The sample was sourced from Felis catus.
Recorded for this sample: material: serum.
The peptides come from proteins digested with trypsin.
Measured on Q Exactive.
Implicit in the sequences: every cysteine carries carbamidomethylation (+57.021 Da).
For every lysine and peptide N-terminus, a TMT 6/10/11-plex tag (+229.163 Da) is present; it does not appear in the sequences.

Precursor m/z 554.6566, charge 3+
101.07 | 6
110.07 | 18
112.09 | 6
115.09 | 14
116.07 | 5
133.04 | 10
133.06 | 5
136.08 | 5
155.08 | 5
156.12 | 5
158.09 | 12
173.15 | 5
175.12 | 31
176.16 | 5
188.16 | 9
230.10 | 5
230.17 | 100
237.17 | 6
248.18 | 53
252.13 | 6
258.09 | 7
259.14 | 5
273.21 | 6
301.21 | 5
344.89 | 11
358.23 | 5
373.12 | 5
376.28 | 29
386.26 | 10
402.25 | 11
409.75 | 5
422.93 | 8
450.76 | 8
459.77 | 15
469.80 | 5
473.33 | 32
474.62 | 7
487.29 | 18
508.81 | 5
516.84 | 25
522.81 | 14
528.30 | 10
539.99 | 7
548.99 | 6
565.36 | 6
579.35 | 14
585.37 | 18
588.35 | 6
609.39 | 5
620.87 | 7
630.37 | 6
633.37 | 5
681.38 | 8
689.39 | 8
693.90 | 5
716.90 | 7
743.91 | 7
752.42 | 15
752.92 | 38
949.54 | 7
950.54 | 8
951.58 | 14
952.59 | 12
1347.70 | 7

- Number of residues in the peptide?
  It contains 11 residues.

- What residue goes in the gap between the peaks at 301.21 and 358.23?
  Between the peaks lies a gap of 57.02, matching glycine (G), for which the residue mass is 57.02.

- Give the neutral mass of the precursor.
  That works out to 1660.948 Da: (m/z − 1.00728) × 3.

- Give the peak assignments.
  175.12 [y1]; 689.39 [y6]; 588.35 [y8 2+]; 681.38 [y10 2+]; 301.21 [b1]; 358.23 [b2]; 487.29 [b5 2+]; 522.81 [b6 2+]; 579.35 [b7 2+]; 693.90 [b9 2+]; 158.09 [y1-NH3]; 259.14 [y2-NH3]; 620.87 [b8-H2O 2+]; 273.21 [a1]; 101.07 [Q immonium]; 112.09 [R-NH3 immonium]; 230.17 [tag ion]

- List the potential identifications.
    AGEKEALTQTR [near certain]

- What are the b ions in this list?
  b1, b2, b5, b6, b7 and b9.

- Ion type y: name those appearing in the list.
  y1, y6, y8 and y10.

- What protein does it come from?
  Ig-like domain-containing protein (A1BG, A0ABI8APP3), residues 445 to 455.